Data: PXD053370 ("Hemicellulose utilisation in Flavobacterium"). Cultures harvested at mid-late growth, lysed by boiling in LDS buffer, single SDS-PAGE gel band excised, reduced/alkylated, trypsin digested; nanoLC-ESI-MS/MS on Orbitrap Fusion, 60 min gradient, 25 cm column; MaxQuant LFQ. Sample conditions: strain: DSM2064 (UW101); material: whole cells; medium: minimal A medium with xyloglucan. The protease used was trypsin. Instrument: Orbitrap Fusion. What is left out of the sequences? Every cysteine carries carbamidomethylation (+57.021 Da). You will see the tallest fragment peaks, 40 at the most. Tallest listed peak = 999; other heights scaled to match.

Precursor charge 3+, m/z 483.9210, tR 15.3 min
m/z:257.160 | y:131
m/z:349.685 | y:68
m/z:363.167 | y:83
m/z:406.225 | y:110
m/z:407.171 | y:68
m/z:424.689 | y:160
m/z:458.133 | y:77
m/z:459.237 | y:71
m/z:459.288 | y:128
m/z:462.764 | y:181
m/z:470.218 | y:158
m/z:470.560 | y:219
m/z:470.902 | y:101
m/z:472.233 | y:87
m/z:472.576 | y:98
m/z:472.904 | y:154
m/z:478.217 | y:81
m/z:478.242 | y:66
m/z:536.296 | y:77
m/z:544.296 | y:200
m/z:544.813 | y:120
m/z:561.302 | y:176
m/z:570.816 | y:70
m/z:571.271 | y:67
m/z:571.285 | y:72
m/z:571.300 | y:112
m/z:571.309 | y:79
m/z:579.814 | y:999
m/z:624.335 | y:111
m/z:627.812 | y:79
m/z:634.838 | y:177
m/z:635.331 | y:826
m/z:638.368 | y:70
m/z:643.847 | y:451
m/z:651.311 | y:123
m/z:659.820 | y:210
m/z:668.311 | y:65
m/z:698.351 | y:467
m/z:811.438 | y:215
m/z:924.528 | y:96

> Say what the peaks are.
349.685 y(5)^2, 363.167 b(3), 406.225 y(6)^2, 462.764 y(7)^2, 478.242 prec-NH3^3, 536.296 internal-IHRE, 544.296 y(8)^2, 561.302 y(4), 570.816 y(9)-H2O^2, 571.300 y(9)-NH3^2, 579.814 y(9)^2, 634.838 y(10)-H2O^2, 635.331 y(10)-NH3^2, 643.847 y(10)^2, 698.351 y(5), 811.438 y(6), 924.528 y(7)

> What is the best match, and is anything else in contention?
YQAYIIHREEK
Match probability: 99%

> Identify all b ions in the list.
b3.